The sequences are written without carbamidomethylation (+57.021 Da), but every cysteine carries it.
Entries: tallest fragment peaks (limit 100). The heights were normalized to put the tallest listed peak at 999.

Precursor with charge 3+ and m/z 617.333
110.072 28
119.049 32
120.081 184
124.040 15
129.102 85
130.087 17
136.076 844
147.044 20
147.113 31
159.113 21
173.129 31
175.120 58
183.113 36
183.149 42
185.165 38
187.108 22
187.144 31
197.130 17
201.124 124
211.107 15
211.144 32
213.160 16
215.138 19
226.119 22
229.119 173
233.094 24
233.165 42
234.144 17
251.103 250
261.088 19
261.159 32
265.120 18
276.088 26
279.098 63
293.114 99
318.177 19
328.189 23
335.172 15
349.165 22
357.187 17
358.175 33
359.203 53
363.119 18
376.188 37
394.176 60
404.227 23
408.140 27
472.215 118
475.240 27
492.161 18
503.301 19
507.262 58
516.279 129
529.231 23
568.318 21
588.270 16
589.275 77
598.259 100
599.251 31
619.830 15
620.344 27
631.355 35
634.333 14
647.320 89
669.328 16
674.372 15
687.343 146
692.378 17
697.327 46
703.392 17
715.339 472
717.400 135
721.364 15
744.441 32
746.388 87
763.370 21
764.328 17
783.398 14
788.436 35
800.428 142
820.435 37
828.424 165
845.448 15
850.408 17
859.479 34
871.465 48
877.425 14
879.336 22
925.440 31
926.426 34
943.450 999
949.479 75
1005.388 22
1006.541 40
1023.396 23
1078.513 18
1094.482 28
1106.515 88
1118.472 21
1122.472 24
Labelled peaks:
147.113 y1 +K
234.144 y2 +S
394.176 y3 +C
507.262 y4 +I
620.344 y5 +I
717.400 y6 +P
359.203 y6++
788.436 y7 +A
187.108 b2 +VS
692.378 b7
820.435 b8 +Q
949.479 b9 +E
475.240 b9++
129.102 y1-H2O
130.087 y1-NH3
159.113 a2
110.072 imm(H)
What it could be: {"VSPHASLQELAPIICSK": "good"}
PTMs: only the fixed ones
Chemical formula: C81H136N22O25S
Calculated mass: 1848.9768 Da
Cleavages seen: 11 of 16
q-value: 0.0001
Source protein: Cordon-bleu protein-like 1 (COBLL1, Q53SF7)
Protein positions: 163-179

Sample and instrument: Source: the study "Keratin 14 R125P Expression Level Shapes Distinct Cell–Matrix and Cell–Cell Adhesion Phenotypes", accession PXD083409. This one is from Homo sapiens. Experimental condition: material: integrin adhesion complexes from keratinocytes; time: 72 h culture; extract: DTBP-crosslinked integrin adhesion complex isolation, in-gel trypsin digestion. Cleaved with trypsin. Recorded on Q Exactive HF.